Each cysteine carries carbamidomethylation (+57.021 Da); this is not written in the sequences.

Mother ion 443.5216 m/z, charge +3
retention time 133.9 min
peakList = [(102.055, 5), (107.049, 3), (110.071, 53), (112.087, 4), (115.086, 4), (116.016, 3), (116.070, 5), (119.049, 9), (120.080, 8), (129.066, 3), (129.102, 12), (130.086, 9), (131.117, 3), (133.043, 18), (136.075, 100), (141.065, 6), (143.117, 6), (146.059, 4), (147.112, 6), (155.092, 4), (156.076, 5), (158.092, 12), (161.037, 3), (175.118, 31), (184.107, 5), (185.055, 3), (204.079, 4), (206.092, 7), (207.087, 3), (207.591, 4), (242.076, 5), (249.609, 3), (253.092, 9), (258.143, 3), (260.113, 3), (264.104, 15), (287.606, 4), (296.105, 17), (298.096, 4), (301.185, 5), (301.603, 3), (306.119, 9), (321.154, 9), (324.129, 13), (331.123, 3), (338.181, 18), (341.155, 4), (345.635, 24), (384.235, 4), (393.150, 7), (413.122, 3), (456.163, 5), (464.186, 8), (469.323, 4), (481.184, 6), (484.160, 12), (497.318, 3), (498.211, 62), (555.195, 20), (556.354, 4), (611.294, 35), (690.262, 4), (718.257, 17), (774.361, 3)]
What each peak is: [(136.075, "immonium Y"), (498.211, "y3"), (110.071, "immonium H"), (611.294, "y4"), (175.118, "y1"), (555.195, "b5"), (133.043, "immonium C(cam)"), (338.181, "y2"), (718.257, "b6"), (324.129, "b3"), (484.160, "b4"), (158.092, "y1-NH3"), (306.119, "b3-H2O"), (321.154, "y2-NH3"), (253.092, "internal-DH"), (481.184, "y3-NH3"), (456.163, "a4"), (298.096, "internal-HC"), (690.262, "a6"), (112.087, "immonium R-NH3"), (774.361, "y5"), (413.122, "internal-DHC"), (249.609, "y3(2+)")]
Proposed sequence: ADHCAYLCYR (0.99)
Modifications: only the fixed ones; Chemical formula: C56H81N17O17S2; Mass error: -0.6 ppm; Intensity explained: 65%; From protein: BMA-SRAP-1 (Bma-srap-1, A0A4E9FCR9); Residues: 387-396

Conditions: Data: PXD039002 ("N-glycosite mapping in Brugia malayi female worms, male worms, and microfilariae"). Sample source (organism): Brugia malayi. The study maps N-linked glycosylation sites across the proteome of the filarial parasite Brugia malayi at three host stages: adult female worms, adult male worms and microfilariae. Tryptic peptides were deglycosylated with PNGase F in 18O water, either without enrichment (total) or after Fbs1-GYR enrichment of N-glycopeptides. Each stage sample was a pooled lysate analysed in technical triplicate. Sample details: material: whole worms; time: adult male; treatment: PNGase F deglycosylation in 18O water; extract: total tryptic peptides (no enrichment). Protease for the digest: trypsin. For these measurements the instrument was Q Exactive.